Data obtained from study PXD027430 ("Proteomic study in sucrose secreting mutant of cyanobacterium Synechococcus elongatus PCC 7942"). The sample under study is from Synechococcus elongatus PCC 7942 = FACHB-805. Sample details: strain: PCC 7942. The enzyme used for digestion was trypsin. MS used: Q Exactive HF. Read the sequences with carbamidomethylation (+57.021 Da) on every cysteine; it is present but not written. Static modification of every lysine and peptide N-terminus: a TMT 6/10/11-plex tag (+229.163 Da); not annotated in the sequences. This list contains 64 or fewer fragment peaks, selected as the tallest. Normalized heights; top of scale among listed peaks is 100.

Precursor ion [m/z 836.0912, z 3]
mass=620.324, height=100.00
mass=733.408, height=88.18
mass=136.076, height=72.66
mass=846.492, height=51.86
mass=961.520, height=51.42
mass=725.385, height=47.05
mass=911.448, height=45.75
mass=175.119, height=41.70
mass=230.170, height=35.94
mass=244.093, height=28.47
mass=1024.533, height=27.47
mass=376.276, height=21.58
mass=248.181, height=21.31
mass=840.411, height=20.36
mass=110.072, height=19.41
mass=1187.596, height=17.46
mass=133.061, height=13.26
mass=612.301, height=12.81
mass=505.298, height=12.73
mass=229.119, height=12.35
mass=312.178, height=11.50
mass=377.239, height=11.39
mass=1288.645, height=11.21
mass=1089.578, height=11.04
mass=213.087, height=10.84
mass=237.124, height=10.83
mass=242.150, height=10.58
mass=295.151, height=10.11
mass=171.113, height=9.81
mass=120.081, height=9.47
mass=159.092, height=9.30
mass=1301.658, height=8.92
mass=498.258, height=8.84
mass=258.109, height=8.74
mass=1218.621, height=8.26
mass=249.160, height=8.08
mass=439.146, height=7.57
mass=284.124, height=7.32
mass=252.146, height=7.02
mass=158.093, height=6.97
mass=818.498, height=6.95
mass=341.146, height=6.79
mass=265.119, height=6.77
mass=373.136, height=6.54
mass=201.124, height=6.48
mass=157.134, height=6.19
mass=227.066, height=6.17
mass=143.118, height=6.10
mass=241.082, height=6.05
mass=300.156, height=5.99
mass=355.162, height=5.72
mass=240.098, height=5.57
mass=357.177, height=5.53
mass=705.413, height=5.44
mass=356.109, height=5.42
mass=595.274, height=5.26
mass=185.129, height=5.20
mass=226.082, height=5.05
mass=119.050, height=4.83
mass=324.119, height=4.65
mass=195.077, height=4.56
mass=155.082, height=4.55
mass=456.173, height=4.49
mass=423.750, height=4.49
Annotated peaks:
- 110.072: H immonium
- 120.081: F immonium
- 136.076: Y immonium
- 157.134: internal IA-CO
- 158.093: y1-NH3
- 159.092: W immonium
- 175.119: y1
- 185.129: internal IA
- 201.124: internal DL-CO
- 229.119: internal DL
- 230.170: tag ion
- 237.124: internal TY-CO
- 240.098: internal QE-H2O
- 244.093: internal QD
- 258.109: internal QE
- 265.119: internal TY
- 295.151: y2-NH3
- 300.156: internal IAD
- 312.178: y2
- 357.177: internal QDL
- 373.136: internal DQE
- 377.239: b1
- 498.258: y3
- 505.298: b2
- 595.274: y4-NH3
- 612.301: y4
- 620.324: b3
- 705.413: a4
- 725.385: y5
- 733.408: b4
- 818.498: a5
- 840.411: y6
- 846.492: b5
- 911.448: y7
- 961.520: b6
- 1024.533: y8
- 1089.578: b7
- 1187.596: y9
- 1218.621: b8
- 1288.645: y10
- 1301.658: b9-H2O
Candidates, best first:
- FQDLIDQETYIADLNWHR, probability 99%
Formula: C111[13C]4H169N28[15N]O34; Calculated monoisotopic mass: 2505.2491 Da; Precursor error: +1.1 ppm; Explained intensity: 83%; Cleavages seen: 17 of 17; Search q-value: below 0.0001; Source protein: Putative OxPP cycle protein OpcA (opcA, Q54709); Location: 246-263; Observed mass: 2505.252 Da; Stretches of unproven order: none